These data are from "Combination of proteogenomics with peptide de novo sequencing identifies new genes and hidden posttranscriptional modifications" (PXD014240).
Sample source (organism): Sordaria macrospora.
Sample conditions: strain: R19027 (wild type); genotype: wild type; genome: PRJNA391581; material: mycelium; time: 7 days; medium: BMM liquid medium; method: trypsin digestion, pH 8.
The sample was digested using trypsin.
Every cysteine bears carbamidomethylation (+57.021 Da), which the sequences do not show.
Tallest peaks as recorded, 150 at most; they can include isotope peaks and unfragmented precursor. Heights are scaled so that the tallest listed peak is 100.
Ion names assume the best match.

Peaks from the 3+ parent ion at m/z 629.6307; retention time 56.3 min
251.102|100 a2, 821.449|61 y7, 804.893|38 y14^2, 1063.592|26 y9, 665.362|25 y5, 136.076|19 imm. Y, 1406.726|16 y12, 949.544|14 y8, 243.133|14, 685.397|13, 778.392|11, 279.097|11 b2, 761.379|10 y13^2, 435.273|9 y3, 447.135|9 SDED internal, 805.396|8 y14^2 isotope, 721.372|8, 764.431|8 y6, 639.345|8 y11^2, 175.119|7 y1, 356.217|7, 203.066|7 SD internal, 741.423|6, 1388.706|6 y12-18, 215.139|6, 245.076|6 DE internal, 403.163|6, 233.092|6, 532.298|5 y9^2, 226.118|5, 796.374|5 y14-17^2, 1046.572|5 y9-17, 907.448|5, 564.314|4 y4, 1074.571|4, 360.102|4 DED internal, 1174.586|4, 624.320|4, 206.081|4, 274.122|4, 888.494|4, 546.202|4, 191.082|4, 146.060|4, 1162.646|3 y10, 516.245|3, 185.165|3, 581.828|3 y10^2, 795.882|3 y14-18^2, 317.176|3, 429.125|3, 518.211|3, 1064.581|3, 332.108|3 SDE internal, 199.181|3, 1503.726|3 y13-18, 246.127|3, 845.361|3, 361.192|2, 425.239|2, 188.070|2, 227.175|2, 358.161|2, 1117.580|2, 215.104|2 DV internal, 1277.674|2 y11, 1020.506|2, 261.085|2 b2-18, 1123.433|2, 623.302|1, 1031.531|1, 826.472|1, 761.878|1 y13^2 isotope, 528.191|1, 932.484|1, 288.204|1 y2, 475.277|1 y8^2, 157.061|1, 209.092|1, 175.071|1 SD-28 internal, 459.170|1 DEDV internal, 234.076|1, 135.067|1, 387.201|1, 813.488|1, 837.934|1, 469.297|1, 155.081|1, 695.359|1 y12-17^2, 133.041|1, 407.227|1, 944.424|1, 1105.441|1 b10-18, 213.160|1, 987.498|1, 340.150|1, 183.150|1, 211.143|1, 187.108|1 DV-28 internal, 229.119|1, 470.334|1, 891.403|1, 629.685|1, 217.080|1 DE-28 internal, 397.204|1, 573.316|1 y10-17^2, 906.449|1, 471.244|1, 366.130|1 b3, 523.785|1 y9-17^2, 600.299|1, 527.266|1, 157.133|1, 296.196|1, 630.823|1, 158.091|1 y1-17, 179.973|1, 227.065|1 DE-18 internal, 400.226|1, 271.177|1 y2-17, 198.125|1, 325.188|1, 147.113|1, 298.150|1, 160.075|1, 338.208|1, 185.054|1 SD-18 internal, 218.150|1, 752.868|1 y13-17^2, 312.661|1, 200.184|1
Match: DYSDEDVNKGVTEFLR, high, 99%
Mods: none
Monoisotopic mass: 1885.8694 Da
Mass error: +0.5 ppm
Matched intensity: 69%
Backbone bonds with an ion: 14 of 15
Source protein: glucokinase (SMACR_01265, A0A8S8ZXR2)
Position in protein: 216-231
Observed mass: 1885.870 Da
Order taken from the database: D1-Y2